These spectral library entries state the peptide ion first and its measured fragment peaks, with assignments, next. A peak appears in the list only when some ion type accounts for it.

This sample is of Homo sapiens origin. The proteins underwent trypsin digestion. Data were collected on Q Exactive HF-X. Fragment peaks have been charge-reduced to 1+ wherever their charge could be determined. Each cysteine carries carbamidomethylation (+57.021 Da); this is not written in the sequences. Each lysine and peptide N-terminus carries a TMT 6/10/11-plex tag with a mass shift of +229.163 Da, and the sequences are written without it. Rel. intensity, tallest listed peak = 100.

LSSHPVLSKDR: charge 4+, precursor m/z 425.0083
110.071   94.0 [imm. H]; 112.087   10.4 [imm. R-NH3]; 157.108   4.3 [y(1)-H2O]; 158.092   27.2 [y(1)-NH3]; 175.119   100.0 [y(1)]; 230.170   66.3 [intact tag]
315.259   6.1 [a(1)]; 343.254   14.2 [b(1)]; 367.721   3.2 [y(4)++]; 430.286   25.8 [b(2)]; 489.321   22.9 [a(3)]; 499.307   10.2 [b(3)-H2O]
517.318   20.9 [b(3)]; 717.409   2.1 [y(4)-NH3]; 847.519   17.7 [y(5)]; 946.588   15.1 [y(6)]; 1043.642   14.7 [y(7)]
Reliability: 99%

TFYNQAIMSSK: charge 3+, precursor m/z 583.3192
101.071   12.1 [imm. Q]; 104.053   8.7 [imm. M]; 120.081   12.8 [imm. F]; 136.076   100.0 [imm. Y]; 200.103   2.0 [QA internal]; 230.170   60.6 [intact tag]
243.108   4.3 [NQ internal]; 278.114   7.3 [YN internal]; 331.218   10.3 [b(1)]; 376.276   36.1 [y(1)]; 450.292   5.3 [a(2)]; 460.279   2.0 [b(2)-H2O]
463.308   24.2 [y(2)]; 478.287   71.6 [b(2)]; 532.333   2.1 [y(3)-H2O]; 545.304   3.1 [y(8)-H2O++]; 550.340   46.0 [y(3)]; 613.357   4.7 [a(3)]
641.351   46.5 [b(3)]; 663.371   3.1 [y(4)-H2O]; 681.381   40.3 [y(4)]; 755.394   40.3 [b(4)]; 794.469   9.6 [y(5)]; 855.458   6.8 [a(5)]
865.508   2.2 [y(6)]; 883.454   21.6 [b(5)]; 954.489   7.7 [b(6)]
Reliability: 99%

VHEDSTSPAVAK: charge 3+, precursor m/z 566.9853
102.055   6.7 [imm. E]; 110.071   7.9 [imm. H]; 141.102   18.7 [PA-CO internal]; 157.097   3.4 [SP-CO internal]; 167.081   2.0 [SP-H2O internal]; 169.097   32.7 [PA internal]
185.092   6.8 [SP internal]; 230.170   41.4 [intact tag]; 233.652   8.8 [b(2)++]; 256.129   6.9 [SPA internal]; 268.165   7.1 [PAV internal]; 301.242   4.6 [a(1)]
329.238   14.3 [b(1)]; 346.682   3.4 [b(4)-H2O++]; 376.275   37.4 [y(1)]; 382.135   2.2 [HED internal]; 438.303   2.6 [a(2)]; 447.312   81.0 [y(2)]
466.297   21.9 [b(2)]; 493.243   2.3 [b(7)++]; 546.381   53.9 [y(3)]; 595.340   20.9 [b(3)]; 617.418   36.0 [y(4)]; 710.367   100.0 [b(4)]
714.471   48.7 [y(5)]; 769.404   7.2 [a(5)]; 779.388   26.4 [b(5)-H2O]; 797.398   33.2 [b(5)]; 801.503   5.2 [y(6)]; 870.452   5.9 [a(6)]
880.436   20.6 [b(6)-H2O]; 898.446   7.0 [b(6)]; 957.483   7.5 [a(7)]; 967.468   27.3 [b(7)-H2O]; 985.478   6.2 [b(7)]; 1064.520   4.9 [b(8)-H2O]
Reliability: 99%